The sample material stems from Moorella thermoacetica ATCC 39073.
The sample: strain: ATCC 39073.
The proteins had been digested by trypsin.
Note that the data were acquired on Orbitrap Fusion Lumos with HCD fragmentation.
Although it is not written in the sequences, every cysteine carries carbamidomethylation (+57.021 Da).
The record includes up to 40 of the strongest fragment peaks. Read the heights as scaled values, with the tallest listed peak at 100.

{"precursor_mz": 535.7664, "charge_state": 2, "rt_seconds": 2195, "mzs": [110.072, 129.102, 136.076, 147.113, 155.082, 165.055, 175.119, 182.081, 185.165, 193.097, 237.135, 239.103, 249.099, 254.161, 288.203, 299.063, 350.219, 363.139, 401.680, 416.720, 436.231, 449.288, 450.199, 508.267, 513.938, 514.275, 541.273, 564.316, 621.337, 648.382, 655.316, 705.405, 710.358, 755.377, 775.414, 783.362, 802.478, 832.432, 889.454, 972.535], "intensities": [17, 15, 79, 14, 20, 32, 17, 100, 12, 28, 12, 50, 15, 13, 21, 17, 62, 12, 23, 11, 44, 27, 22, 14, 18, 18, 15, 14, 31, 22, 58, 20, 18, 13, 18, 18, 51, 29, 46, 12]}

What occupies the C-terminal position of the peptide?
Tyrosine, written Y.

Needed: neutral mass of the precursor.
1069.518 Da, which is the difference m/z − 1.00728 multiplied by 2.

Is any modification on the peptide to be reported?
Modifications to report: none.

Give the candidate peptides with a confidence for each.
LVHVDGPGGGY
Reliability: secure, 99%

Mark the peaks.
y1+ at 182.081 | y2+ at 239.103 | y5+ at 450.199 | b3+ at 350.219 | b4+ at 449.288 | b5+ at 564.316 | b6+ at 621.337 | b8+ at 775.414 | b9+ at 832.432 | b9++ at 416.720 | b10+ at 889.454 | a2+ at 185.165 | GP internal at 155.082 | VH internal at 237.135 | immonium H at 110.072 | immonium Y at 136.076

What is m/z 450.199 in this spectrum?
Ion y5+ is the peak at m/z 450.199: the last 5 residues (PGGGY), charge 1+.

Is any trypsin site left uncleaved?
None present.

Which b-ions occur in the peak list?
b3, b4, b5, b6, b8, b9 and b10.

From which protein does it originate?
Aspartyl/glutamyl-tRNA(Asn/Gln) amidotransferase subunit B (gatB, Q2RGY5), residues 130 to 140 (other genes whose proteins hold it: 1).